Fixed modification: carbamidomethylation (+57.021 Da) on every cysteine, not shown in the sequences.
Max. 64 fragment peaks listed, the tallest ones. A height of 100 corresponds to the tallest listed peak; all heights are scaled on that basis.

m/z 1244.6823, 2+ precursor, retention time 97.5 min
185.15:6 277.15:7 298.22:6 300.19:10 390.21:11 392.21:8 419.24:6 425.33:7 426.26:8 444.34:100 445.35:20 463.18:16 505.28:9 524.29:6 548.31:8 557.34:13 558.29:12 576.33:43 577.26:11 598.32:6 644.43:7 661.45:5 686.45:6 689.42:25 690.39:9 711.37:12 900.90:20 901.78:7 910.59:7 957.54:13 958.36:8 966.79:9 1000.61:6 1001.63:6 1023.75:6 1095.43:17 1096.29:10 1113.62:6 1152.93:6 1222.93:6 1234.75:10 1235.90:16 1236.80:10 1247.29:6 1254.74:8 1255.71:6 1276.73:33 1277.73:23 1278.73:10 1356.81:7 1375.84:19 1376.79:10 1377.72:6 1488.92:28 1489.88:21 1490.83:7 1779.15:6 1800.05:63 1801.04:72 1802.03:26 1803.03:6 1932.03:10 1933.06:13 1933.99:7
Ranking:
1. IADFELPTIIVPEQTIEIPSIK plus a sodium ion in place of a proton (+21.982 Da), site not determined (0.90)
Observed mass: 2487.350 Da
Fragment annotation: 444.34 = y4 | 557.34 = y5 | 686.45 = y6 | 1276.73 = y11 | 1375.84 = y12 | 1488.92 = y13 | 1800.05 = y16 | 900.90 = y16^2 | 957.54 = y17^2 | 1095.43 = y19^2 | 1152.93 = y20^2 | 185.15 = b2 | 300.19 = b3 | 576.33 = b5 | 689.42 = b6 | 1000.61 = b9 | 1113.62 = b10 | 1803.03 = b16 | 1932.03 = b17 | 426.26 = y4-18 | 419.24 = a4 | 548.31 = a5 | 661.45 = a6 | 1235.90 = precursor-18^2 | 445.35 = y4 M+1 | 577.26 = b5 M+1 | 690.39 = b6 M+1 | 1277.73 = y11 M+1 | 1376.79 = y12 M+1 | 1489.88 = y13 M+1 | 1801.04 = y16 M+1 | 1933.06 = b17 M+1

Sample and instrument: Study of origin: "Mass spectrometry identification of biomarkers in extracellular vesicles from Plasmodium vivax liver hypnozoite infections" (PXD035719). Digest: trypsin. Peptides were fragmented with HCD and the spectra were recorded on Orbitrap Fusion Lumos. The fragment scans are low resolution (about ±0.5 m/z).